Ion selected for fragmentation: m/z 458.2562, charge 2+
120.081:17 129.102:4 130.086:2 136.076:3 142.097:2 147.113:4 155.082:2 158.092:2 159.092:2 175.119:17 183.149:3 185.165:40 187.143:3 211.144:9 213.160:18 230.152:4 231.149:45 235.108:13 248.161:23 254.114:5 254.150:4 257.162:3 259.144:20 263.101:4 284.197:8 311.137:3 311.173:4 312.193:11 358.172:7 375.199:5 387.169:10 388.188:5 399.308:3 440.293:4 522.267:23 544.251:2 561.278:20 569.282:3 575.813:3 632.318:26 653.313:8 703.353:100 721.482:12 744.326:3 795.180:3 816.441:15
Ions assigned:
175.119 → y1
375.199 → y3
561.278 → y4
632.318 → y5
703.353 → y6
816.441 → y7
213.160 → b2
284.197 → b3
158.092 → y1-17
358.172 → y3-17
544.251 → y4-17
185.165 → a2
387.169 → internal-WAE
159.092 → immonium W
Best candidate: VLAAWAER (almost certain, 99%)
Modifications: none
Chemical formula: C42H66N12O11
Calculated mass: 914.4974 Da
Precursor error: +0.5 ppm
Explained intensity: 52%
Bonds covered: 6 of 7
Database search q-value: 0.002

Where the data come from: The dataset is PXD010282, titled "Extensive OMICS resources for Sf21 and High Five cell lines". The study's record names Spodoptera frugiperda and Trichoplusia ni. The sample: strain: High Five; material: cells; extract: tryptic peptides, high pH reversed-phase prefractionated; method: MaxQuant Andromeda peak list, HCD FTMS. For digestion, trypsin was used. Note that fragments of known charge are reported as if singly charged.